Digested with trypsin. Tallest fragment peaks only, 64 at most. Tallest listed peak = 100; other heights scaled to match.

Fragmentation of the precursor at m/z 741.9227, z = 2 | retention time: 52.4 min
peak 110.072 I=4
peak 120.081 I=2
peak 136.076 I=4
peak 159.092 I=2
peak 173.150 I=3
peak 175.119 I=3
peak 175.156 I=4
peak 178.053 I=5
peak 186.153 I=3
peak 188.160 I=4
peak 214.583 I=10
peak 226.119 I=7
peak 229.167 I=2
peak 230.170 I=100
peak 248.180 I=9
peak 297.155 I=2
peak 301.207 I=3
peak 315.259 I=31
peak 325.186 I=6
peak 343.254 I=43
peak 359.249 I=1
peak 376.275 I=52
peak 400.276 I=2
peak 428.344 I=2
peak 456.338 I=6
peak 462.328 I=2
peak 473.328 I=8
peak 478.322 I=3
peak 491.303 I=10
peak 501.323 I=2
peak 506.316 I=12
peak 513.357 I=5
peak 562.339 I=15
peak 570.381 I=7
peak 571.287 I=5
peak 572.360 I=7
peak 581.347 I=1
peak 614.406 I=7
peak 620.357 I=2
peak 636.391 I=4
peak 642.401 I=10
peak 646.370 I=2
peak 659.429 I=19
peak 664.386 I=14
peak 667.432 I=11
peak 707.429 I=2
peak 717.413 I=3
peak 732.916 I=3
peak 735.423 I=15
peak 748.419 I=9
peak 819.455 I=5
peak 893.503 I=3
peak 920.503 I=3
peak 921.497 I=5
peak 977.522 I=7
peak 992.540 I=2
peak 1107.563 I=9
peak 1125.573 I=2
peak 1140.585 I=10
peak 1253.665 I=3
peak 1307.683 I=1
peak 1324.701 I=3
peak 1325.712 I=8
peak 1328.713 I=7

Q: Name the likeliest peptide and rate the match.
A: (tmt)-IYGTAWADK(tmt) 99%

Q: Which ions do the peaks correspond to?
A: 230.170: cleaved tag, 376.275: y1, 343.254: b1, 315.259: a1, 735.423: b5, 562.339: y3, 664.386: b4, 506.316: b2, 1140.585: y8, 491.303: y2, 748.419: y4, 1107.563: b8, 977.522: y7, 819.455: y5, 921.497: b6, 636.391: a4, 136.076: immonium Y, 732.916: p-H2O++, 893.503: a6, 717.413: b5-H2O, 920.503: y6, 478.322: a2, 707.429: a5, 992.540: b7, 646.370: b4-H2O, 159.092: immonium W, 359.249: y1-NH3

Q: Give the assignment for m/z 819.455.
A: The peak at m/z 819.455 belongs to y5, i.e. the last 5 residues (AWADK), charge 1+.

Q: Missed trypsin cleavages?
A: None.

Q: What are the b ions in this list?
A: b1, b2, b4, b5, b6, b7 and b8.